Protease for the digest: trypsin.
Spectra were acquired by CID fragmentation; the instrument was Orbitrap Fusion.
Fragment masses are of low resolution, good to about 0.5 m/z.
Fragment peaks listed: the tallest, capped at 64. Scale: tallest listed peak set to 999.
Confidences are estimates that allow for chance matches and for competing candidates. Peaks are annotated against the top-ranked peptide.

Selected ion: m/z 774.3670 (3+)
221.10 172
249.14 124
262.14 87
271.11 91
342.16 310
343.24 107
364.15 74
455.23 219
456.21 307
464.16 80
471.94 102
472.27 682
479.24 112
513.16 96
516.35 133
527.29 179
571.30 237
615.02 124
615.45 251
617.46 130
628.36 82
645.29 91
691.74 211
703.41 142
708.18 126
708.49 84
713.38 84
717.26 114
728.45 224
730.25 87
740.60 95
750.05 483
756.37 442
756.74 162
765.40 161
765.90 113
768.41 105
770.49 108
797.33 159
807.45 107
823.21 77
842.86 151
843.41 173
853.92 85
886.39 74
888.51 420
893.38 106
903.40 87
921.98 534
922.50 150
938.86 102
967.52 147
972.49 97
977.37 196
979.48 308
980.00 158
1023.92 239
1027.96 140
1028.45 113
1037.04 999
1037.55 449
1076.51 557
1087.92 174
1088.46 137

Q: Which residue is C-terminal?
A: K, that is, lysine.

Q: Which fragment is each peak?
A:
y19++ 1037.04
b10+ 1076.51
y17++ 921.98
y13++ 750.05
y8+ 888.51
b9+ or y18++ 979.48
y6+ 615.45
b19++ 1023.92
y7+ 728.45
a2+ 221.10
b14++ 797.33
b18++ 967.52
y5+ 516.35
b2+ 249.14
b13++ 717.26
b4+ 479.24
y14++ 807.45
p-H2O+++ 768.41
b17++ 938.86
b16++ 903.40
b15++ 853.92
b13-H2O++ or b7+ 708.49
b8+ 823.21
b3+ 364.15

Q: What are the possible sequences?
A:
1) TFDDGTADRPYGHC(cam)IVAGIQK 0.99

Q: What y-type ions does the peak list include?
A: y5, y6, y7, y8, y13, y14, y17 and y19.

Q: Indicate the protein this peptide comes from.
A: 60S ribosomal protein L27 (AB1Y20_004269, A0AB34J9C9), residues 35 to 55.

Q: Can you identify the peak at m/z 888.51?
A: m/z 888.51 is y8+: the last 8 residues (CIVAGIQK), charge 1+.

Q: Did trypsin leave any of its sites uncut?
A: None were missed.